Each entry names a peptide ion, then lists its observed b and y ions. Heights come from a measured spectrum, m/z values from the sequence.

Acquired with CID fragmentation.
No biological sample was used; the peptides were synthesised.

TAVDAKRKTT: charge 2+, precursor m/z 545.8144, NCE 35
173.092/12.00 b2
221.113/2.00 y2
272.160/6.00 b3
317.206/1.00 y5^2
349.208/11.00 y3
352.724/21.00 y6^2
387.187/13.00 b4
410.238/27.00 y7^2
435.761/68.99 b8^2
458.225/8.00 b5
459.772/100.00 y8^2
486.285/41.99 b9^2
495.291/41.99 y9^2
505.309/29.00 y4
586.320/2.00 b6
633.404/21.00 y5
704.441/52.98 y6
742.421/9.00 b7
819.468/49.00 y7
870.516/9.00 b8
918.537/16.00 y8

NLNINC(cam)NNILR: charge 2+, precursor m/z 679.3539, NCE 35
228.134/34.47 b2
288.203/31.03 y2
342.177/34.47 b3
401.287/20.69 y3
452.227/3.45 y7^2
455.261/27.59 b4
508.769/3.45 y8^2
515.330/24.13 y4
565.790/72.41 y9^2
569.304/24.13 b5
622.332/55.18 y10^2
629.373/44.82 y5
729.335/10.35 b6
789.404/48.27 y6
843.378/13.79 b7
903.447/100.00 y7
957.421/13.79 b8
1016.531/51.71 y8
1070.505/13.79 b9
1130.573/58.64 y9
1183.589/24.13 b10

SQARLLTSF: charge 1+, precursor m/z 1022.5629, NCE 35
443.236/72.02 b4
467.250/4.00 y4
556.320/24.00 b5
580.334/4.00 y5
669.404/24.00 b6
736.435/28.00 y6
770.452/32.01 b7
807.472/32.01 y7
857.484/100.00 b8
935.531/4.00 y8

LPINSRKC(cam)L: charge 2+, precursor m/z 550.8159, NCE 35
211.144/4.00 b2
292.133/3.00 y2
324.228/1.00 b3
389.205/3.00 y6^2
405.253/1.00 b7^2
420.228/2.00 y3
438.271/2.00 b4
445.747/9.00 y7^2
485.269/10.00 b8^2
494.274/100.00 y8^2
576.329/1.00 y4
663.361/5.00 y5
681.404/2.00 b6
777.404/16.00 y6
809.499/5.00 b7
890.488/10.00 y7
987.540/2.00 y8

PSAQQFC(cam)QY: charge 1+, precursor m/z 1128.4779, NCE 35
384.188/18.01 b4
470.170/10.00 y3
512.246/34.01 b5
617.239/9.00 y4
659.315/49.00 b6
745.297/16.00 y5
819.345/32.01 b7
873.356/10.00 y6
944.393/12.00 y7
947.404/100.00 b8
1031.425/3.00 y8

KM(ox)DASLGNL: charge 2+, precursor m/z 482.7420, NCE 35
246.145/12.50 y2
303.166/28.12 y3
360.173/15.62 b7^2
391.165/6.25 b3
416.250/31.25 y4
417.195/100.00 b8^2
462.202/31.25 b4
503.282/12.50 y5
549.234/28.12 b5
574.320/3.12 y6
662.318/65.62 b6
719.339/25.00 b7
833.382/40.62 b8
836.382/3.12 y8

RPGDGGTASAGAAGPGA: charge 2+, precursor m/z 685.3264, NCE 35
244.129/37.99 y3
254.161/5.00 b2
301.151/35.01 y4
372.188/20.00 y5
426.210/7.00 b4
443.225/5.00 y6
464.218/1.00 b11^2
483.231/2.00 b5
500.246/18.01 y7
535.255/9.00 b13^2
540.253/2.00 b6
563.765/21.00 b14^2
571.283/11.00 y8
612.292/10.00 b15^2
641.300/56.98 b7
658.315/15.00 y9
712.337/16.00 b8
729.353/3.00 y10
799.369/15.00 b9
830.400/2.00 y11
870.406/22.00 b10
927.428/12.00 b11
944.443/6.00 y13
998.465/58.01 b12
1069.502/100.00 b13
1116.492/6.00 y15
1126.524/85.01 b14

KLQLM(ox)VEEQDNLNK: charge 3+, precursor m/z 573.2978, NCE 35
242.186/4.76 b2
261.156/83.35 y2
315.686/16.66 b5^2
365.220/9.52 b6^2
366.188/9.52 y6^2
370.245/11.90 b3
374.240/9.52 y3
429.741/52.39 b7^2
430.709/19.04 y7^2
483.329/16.66 b4
488.283/21.42 y4
494.263/57.13 b8^2
495.230/16.66 y8^2
544.765/19.04 y9^2
558.292/57.13 b9^2
603.310/47.61 y5
615.805/23.80 b10^2
618.282/16.66 y10^2
630.364/38.09 b5
672.827/16.66 b11^2
674.824/19.04 y11^2
729.433/100.00 b6
731.368/52.39 y6
738.854/2.38 y12^2
786.390/88.09 b13^2
795.396/4.76 y13^2
858.475/28.56 b7
860.411/50.00 y7
987.518/9.52 b8
989.453/9.52 y8
1088.522/4.76 y9

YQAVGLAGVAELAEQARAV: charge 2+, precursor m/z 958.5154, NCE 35
292.129/3.00 b2
345.224/11.00 y3
363.166/11.00 b3
416.262/14.00 y4
462.235/5.00 b4
519.256/5.00 b5
544.320/18.99 y5
632.340/12.00 b6
673.363/60.01 y6
703.377/24.00 b7
727.902/7.00 y15^2
744.400/54.00 y7
760.399/15.00 b8
777.436/5.00 y16^2
812.954/6.00 y17^2
857.484/37.01 y8
859.467/48.00 b9
864.457/79.98 b17^2
876.984/12.00 y18^2
899.976/62.99 b18^2
930.504/27.00 b10
986.527/37.99 y9
1057.564/97.02 y10
1059.547/23.00 b11
1156.632/21.00 y11
1172.631/24.00 b12
1213.654/100.00 y12
1243.668/37.01 b13
1284.691/52.00 y13
1372.711/13.00 b14
1397.775/18.01 y14
1454.796/37.99 y15
1500.769/13.00 b15
1553.865/17.00 y16
1571.806/16.00 b16
1624.902/7.00 y17

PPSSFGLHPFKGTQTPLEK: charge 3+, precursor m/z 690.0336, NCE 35
276.155/5.05 y2
282.145/2.02 b3
358.203/1.01 y6^2
369.177/4.04 b4
389.239/2.02 y3
408.727/2.02 y7^2
412.208/9.09 b8^2
437.237/2.02 y8^2
460.735/5.05 b9^2
486.292/21.22 y4
501.285/17.18 y9^2
516.245/3.03 b5
534.269/17.18 b10^2
573.267/4.04 b6
574.819/8.08 y10^2
587.340/12.12 y5
598.317/41.41 b11^2
623.346/100.00 y11^2
626.827/27.27 b12^2
677.351/38.38 b13^2
715.398/11.11 y6
741.380/13.13 b14^2
748.417/9.09 y13^2
776.928/17.18 y14^2
791.904/19.19 b15^2
816.446/11.11 y7
823.410/65.67 b8
840.431/5.05 b16^2
850.462/12.12 y15^2
873.468/43.43 y8
893.978/13.13 y16^2
896.973/10.10 b17^2
920.462/11.11 b9
937.494/38.38 y17^2
961.494/36.35 b18^2
986.020/64.65 y18^2
1001.563/18.18 y9
1067.531/4.04 b10
1148.631/3.03 y10
1195.626/1.01 b11
1245.684/9.09 y11

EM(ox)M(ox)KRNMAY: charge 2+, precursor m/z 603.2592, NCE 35
465.220/27.27 y7^2
512.722/36.35 b8^2
538.738/100.00 y8^2
654.303/9.09 y5